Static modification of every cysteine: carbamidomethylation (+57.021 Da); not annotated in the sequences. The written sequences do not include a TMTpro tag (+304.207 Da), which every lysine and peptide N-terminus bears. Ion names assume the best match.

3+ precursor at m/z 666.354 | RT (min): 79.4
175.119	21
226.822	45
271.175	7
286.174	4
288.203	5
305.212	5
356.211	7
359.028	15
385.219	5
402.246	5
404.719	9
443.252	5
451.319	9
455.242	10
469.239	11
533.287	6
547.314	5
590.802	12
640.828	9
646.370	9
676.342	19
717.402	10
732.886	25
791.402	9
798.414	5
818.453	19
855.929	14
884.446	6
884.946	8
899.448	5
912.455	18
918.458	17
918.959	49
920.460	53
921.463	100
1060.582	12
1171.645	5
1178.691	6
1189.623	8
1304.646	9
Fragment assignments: 175.12 [y1+]; 271.18 [y2-NH3+]; 286.17 [internal-TAL]; 288.20 [y2+]; 305.21 [tag ion]; 385.22 [y3-NH3+]; 402.25 [y3+]; 404.72 [b4++]; 469.24 [b5++]; 533.29 [y4+]; 640.83 [b8++]; 646.37 [y5+]; 676.34 [b9++]; 717.40 [y6+]; 732.89 [b10++]; 791.40 [b4-NH3+]; 798.41 [b11++]; 818.45 [y7+]; 1060.58 [y9+]; 1189.62 [y10+]; 1304.65 [y11+]
Assignment: MTRDEIETALMNIR (99%)
Modified residues: only the fixed ones
Formula: C77[13C]7H146N22[15N]2O27S2
Intensity explained: 35%
Cleavages seen: 10 of 13
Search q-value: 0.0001
Source protein: Ribosomal protein uS12 methylthiotransferase RimO (rimO, Q6MGT1)
Position in protein: 290-303
Species: Bdellovibrio bacteriovorus
Residues whose order the peaks leave open: M1-R3, I6-E7

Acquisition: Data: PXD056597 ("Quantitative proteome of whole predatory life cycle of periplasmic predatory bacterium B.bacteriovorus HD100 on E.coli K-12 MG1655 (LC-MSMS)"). Species sampled: Bdellovibrio bacteriovorus HD100. The sample: strain: HD100 and K-12 MG1655; material: cell pellet; genotype: wild type; medium: Ca/HEPES buffer. The digesting enzyme was trypsin. Note that the instrument was Orbitrap Fusion Lumos.